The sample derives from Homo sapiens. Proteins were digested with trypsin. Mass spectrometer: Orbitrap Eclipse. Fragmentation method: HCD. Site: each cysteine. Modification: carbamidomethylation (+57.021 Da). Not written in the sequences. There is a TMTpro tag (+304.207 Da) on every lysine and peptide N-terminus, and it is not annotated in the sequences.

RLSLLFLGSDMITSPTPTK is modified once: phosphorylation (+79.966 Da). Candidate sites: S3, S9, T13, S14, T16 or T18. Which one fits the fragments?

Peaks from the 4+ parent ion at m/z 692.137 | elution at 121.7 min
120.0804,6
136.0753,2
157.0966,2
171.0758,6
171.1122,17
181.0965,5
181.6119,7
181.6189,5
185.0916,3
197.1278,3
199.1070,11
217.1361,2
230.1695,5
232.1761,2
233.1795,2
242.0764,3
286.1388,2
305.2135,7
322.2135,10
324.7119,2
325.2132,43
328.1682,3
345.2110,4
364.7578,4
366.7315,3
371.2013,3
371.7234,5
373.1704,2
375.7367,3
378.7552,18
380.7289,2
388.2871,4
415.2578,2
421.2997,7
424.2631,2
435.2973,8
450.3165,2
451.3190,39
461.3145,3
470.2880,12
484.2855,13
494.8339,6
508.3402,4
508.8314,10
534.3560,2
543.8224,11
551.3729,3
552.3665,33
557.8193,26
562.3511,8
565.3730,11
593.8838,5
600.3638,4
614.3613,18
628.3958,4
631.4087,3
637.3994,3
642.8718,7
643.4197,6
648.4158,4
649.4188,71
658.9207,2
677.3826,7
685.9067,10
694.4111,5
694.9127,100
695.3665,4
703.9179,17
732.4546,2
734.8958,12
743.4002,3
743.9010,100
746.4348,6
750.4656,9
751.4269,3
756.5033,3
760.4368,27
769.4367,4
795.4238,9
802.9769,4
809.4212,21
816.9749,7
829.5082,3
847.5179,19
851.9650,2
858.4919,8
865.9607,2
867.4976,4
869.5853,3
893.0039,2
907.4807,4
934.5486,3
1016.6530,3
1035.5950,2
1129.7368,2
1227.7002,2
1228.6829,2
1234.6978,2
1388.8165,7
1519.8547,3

RLS(ph)LLFLGSDMITSPTPTK, modified at S3. When tested against b5^2 at 484.2855, b6^2 at 557.8193 and b7^2 at 614.3613, the placement at S3 holds and the placement at S9 does not. b6^2 at 557.8193, b10^2 at 743.9010 and b11^2 at 809.4212 can be matched with the modification on S3, but not with it on T13. b6^2 at 557.8193, b10^2 at 743.9010 and b11^2 at 809.4212 can be matched with the modification on S3, but not with it on S14.

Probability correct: 99%
Fragment ions: 120.0804 (imm(F)), 157.0966 (internal SP-CO), 171.1122 (internal LG), 181.0965 (internal PT-H2O), 185.0916 (internal SP), 199.1070 (internal PT), 286.1388 (internal TSP), 305.2135 (whole tag), 322.2135 (b3-H3PO4^2), 325.2132 (y3^2), 366.7315 (y4-H2O^2), 371.2013 (b3^2), 373.1704 (internal LGSD), 375.7367 (y4^2), 378.7552 (b4-H3PO4^2), 415.2578 (y5-H2O^2), 424.2631 (y5^2), 435.2973 (b5-H3PO4^2), 451.3190 (y1), 461.3145 (b1), 484.2855 (b5^2), 508.8314 (b6-H3PO4^2), 534.3560 (y2-H2O), 552.3665 (y2), 557.8193 (b6^2), 565.3730 (b7-H3PO4^2), 593.8838 (b8-H3PO4^2), 614.3613 (b7^2), 631.4087 (y3-H2O), 637.3994 (b9-H3PO4^2), 642.8718 (b8^2), 643.4197 (b3-H3PO4), 649.4188 (y3), 677.3826 (b9-H2O^2), 694.9127 (b10-H3PO4^2), 732.4546 (y4-H2O), 734.8958 (b10-H2O^2), 743.9010 (b10^2), 750.4656 (y4), 756.5033 (b4-H3PO4), 760.4368 (b11-H3PO4^2), 809.4212 (b11^2), 816.9749 (b12-H3PO4^2), 829.5082 (y5-H2O), 847.5179 (y5), 865.9607 (b12^2), 867.4976 (b13-H3PO4^2), 869.5853 (b5-H3PO4), 907.4807 (b13-H2O^2), 934.5486 (y6), 1016.6530 (b6-H3PO4), 1035.5950 (y7), 1129.7368 (b7-H3PO4), 1388.8165 (b10-H3PO4), 1519.8547 (b11-H3PO4)